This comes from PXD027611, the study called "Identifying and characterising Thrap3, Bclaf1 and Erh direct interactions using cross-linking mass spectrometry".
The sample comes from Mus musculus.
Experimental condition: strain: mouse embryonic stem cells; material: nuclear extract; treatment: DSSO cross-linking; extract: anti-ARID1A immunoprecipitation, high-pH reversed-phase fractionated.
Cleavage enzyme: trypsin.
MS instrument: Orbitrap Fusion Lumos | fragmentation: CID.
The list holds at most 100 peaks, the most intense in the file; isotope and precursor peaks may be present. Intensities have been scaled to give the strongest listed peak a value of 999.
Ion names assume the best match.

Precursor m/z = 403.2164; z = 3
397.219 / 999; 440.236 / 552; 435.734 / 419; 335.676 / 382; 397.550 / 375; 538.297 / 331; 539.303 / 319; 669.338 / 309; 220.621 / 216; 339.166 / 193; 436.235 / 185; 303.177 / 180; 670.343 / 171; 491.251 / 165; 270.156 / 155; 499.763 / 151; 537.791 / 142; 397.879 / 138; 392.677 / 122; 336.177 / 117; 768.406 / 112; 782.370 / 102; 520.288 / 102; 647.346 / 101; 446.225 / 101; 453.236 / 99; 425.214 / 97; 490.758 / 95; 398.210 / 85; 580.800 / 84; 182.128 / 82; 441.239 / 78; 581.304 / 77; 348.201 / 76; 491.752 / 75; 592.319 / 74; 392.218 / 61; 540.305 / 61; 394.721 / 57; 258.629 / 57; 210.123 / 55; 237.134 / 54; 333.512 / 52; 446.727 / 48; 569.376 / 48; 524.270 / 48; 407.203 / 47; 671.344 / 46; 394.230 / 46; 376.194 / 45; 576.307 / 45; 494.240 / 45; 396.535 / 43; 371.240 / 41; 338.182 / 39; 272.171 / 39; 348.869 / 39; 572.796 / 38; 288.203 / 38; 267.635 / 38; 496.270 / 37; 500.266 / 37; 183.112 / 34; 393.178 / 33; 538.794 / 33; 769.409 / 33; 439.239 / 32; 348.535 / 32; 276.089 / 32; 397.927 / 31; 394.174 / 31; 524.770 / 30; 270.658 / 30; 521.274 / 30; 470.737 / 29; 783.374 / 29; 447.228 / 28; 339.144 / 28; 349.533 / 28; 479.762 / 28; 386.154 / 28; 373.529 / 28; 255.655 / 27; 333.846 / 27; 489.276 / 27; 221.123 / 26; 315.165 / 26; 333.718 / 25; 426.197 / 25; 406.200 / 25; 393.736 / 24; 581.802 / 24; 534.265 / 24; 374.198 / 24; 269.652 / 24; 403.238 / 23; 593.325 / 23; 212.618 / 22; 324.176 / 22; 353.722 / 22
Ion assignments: none
Proposed sequence: no peptide assigned
Measured neutral mass: 1206.627 Da